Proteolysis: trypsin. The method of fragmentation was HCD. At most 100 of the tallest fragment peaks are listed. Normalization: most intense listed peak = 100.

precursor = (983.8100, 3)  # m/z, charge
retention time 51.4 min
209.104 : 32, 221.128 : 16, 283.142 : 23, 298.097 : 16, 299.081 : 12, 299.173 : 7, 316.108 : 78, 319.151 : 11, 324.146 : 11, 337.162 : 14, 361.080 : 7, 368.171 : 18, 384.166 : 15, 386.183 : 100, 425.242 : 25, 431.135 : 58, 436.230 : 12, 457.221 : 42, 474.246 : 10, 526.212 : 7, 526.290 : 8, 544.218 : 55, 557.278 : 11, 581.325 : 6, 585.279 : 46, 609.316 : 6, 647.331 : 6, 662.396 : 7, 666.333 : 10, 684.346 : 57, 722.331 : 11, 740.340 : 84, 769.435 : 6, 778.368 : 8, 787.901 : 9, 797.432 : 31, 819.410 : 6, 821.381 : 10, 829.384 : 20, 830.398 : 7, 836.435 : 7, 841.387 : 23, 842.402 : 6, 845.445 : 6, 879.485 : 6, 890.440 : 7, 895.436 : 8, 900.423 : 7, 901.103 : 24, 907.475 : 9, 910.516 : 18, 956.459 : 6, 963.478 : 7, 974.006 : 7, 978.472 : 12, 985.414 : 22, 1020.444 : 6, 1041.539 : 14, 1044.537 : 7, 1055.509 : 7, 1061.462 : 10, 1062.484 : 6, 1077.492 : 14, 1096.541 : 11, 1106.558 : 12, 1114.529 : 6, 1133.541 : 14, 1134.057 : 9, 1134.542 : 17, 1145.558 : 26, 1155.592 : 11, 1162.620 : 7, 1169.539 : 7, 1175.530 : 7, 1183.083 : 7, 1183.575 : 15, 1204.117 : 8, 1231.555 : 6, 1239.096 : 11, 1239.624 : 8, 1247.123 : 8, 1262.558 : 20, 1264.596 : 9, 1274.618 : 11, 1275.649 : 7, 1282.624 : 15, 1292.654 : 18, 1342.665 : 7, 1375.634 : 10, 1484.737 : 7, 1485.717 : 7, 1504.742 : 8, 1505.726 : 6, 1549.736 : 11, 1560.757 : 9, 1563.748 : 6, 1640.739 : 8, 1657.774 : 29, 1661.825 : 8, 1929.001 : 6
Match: TFHAQVIIMNHPGQISNGYTPVLDC[Carbamidomethyl]H, probability 0.99
Modified residues: carbamidomethylation on C25 | Calculated monoisotopic mass: 2948.4062 Da | Precursor error: +0.7 ppm | Matched intensity: 68% | Bonds covered: 18 of 25 | Precursor neutral mass: 2948.408 Da | Cleavage: one end was not made by the enzyme | Order not shown by the fragments: T1-F2, M9-N10, P12-Q14, G18-Y19, P21-V22, C25-H26
Peaks accounted for: int HA = 209.104 | a2 = 221.128 | int PGQ = 283.142 | y2-H2O = 298.097 | int AQV = 299.173 | y2 = 316.108 | int HAQ = 337.162 | b3-H2O = 368.171 | b3 = 386.183 | int PVLD = 425.242 | y3 = 431.135 | int HAQV = 436.230 | b4 = 457.221 | y4-H2O = 526.212 | y4 = 544.218 | b5 = 585.279 | b6-H2O = 666.333 | b6 = 684.346 | y6-H2O = 722.331 | y6 = 740.340 | a7 = 769.435 | b14++ = 787.901 | b7 = 797.432 | y15++ = 829.384 | y7 = 841.387 | y24+++ = 901.103 | b8 = 910.516 | y18++ = 1020.444 | y9 = 1061.462 | b20-H2O++ = 1096.541 | y20++ = 1133.541 | b21-NH3++ = 1145.558 | b10 = 1155.592 | y10 = 1175.530 | y21++ = 1183.083 | y21++ iso1 = 1183.575 | y11 = 1262.558 | b11-NH3 = 1275.649 | y23++ = 1282.624 | b11 = 1292.654 | y12 = 1375.634 | y15-NH3 = 1640.739 | y15 = 1657.774